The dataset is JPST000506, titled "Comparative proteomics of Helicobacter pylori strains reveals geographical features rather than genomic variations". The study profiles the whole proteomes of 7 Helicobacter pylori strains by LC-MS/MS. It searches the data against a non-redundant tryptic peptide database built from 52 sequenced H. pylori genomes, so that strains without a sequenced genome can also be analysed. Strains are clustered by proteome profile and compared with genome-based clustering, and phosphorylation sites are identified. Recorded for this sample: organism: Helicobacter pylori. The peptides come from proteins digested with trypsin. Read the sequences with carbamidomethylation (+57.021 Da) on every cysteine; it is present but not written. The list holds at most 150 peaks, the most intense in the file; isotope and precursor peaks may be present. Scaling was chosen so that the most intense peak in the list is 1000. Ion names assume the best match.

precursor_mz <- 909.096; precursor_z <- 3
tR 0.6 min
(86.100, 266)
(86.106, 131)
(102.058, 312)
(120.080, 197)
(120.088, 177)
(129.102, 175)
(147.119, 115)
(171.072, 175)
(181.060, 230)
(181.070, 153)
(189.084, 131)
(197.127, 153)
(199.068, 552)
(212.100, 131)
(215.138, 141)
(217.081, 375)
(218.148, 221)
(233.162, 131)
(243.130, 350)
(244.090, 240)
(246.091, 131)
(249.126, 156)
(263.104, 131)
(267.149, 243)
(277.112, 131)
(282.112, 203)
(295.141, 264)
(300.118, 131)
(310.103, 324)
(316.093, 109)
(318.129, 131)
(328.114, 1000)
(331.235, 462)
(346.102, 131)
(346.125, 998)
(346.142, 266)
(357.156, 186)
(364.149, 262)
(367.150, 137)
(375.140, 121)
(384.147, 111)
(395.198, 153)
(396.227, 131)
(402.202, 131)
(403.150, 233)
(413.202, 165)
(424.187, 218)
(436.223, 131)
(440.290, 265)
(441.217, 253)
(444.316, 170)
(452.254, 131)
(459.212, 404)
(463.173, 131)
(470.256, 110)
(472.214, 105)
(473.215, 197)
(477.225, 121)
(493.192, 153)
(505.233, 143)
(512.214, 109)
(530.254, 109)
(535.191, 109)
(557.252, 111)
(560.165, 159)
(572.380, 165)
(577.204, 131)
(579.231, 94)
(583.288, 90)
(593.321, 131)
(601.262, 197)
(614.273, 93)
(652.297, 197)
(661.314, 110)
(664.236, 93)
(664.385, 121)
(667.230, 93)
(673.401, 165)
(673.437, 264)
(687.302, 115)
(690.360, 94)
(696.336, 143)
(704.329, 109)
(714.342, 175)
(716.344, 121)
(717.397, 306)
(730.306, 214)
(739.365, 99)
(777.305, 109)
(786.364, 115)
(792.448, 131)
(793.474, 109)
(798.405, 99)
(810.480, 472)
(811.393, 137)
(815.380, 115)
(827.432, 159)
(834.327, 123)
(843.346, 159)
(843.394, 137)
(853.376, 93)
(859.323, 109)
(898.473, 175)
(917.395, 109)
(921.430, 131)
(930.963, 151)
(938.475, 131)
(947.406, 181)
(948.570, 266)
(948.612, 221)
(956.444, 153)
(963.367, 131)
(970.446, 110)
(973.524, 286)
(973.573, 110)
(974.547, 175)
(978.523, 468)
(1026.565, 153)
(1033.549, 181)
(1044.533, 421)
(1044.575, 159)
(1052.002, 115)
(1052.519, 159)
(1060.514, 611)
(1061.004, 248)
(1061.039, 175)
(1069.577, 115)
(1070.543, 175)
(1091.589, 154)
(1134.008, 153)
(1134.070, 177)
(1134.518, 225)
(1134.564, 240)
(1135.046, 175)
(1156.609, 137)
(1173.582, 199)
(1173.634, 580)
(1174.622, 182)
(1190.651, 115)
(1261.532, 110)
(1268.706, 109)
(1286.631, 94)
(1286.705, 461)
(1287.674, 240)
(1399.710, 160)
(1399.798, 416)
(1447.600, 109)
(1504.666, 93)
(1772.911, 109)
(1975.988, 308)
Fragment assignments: 328.114 is b3-H2O, 346.125 is b3, 1060.514 is y19^2, 1173.634 is y10, 199.068 is b2-H2O, 810.480 is y7, 331.235 is y3, 1286.705 is y11, 1399.798 is y12, 459.212 is b4, 217.081 is b2, 1975.988 is y17, 346.142 is internal-EAY-H2O, 673.437 is y6, 364.149 is internal-EAY, 1134.564 is y20^2+i, 218.148 is y2, 473.215 is internal-AYHT, 120.080 is Imm-F, 1134.070 is y20^2, 129.102 is y1-H2O, 444.316 is y4, 572.380 is y5, 1044.575 is y9, 1026.565 is y9-H2O, 930.963 is y16^2, 1156.609 is y10-NH3, 189.084 is a2, 318.129 is a3, 1052.002 is y19-NH3^2, 1268.706 is y11-H2O
Possible sequences:
#1 ESEIFGSN(deam)SMNELLEAYHTQILAK (0.60)
#2 ESEIFGSNSMN(deam)ELLEAYHTQILAK (0.30)